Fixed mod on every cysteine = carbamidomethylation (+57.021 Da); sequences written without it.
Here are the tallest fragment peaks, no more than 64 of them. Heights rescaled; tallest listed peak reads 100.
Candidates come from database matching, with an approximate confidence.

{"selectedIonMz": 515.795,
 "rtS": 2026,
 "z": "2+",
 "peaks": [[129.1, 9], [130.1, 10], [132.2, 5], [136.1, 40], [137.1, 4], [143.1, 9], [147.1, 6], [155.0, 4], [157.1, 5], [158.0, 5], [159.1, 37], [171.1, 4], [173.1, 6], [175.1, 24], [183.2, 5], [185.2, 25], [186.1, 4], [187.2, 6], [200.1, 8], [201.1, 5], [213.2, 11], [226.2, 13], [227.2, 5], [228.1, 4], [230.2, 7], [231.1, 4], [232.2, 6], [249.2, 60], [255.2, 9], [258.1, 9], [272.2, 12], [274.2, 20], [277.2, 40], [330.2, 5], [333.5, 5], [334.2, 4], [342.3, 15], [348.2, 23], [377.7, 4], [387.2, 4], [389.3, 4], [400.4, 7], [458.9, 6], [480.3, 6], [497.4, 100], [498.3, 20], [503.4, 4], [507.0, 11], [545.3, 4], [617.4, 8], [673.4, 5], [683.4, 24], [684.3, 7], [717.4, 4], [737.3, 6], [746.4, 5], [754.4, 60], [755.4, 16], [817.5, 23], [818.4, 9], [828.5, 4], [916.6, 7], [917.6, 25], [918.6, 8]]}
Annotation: 175.1: y1 +R, 272.2: y2 +P, 400.4: y3 +K, 497.4: y4 +P, 683.4: y5 +W, 342.3: y5^2, 754.4: y6 +A, 377.7: y6^2, 917.6: y7 +Y, 277.2: b2 +IY, 348.2: b3 +A, 157.1: y1-H2O, 158.0: y1-NH3, 255.2: y2-NH3, 480.3: y4-NH3, 737.3: y6-NH3, 330.2: b3-H2O, 249.2: a2, 828.5: a7, 507.0: parent-H2O^2, 136.1: immonium Y, 159.1: immonium W, 498.3: y4 13C, 684.3: y5 13C, 755.4: y6 13C, 918.6: y7 13C
Putative IDs:
#1 IYAWPKPR (confident, 99%)
Matched intensity: 67% | Bond coverage: 7 of 7 | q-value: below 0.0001 | Species: Mycolicibacterium smegmatis | Observed mass: 1029.575 Da | Stretches of unproven order: none

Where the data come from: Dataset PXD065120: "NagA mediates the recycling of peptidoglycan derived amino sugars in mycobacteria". Origin (species): Mycolicibacterium smegmatis. The peptides result from digestion with trypsin. Spectrometer: Orbitrap Fusion. Low-resolution MS/MS; allow 0.5 m/z on fragment masses.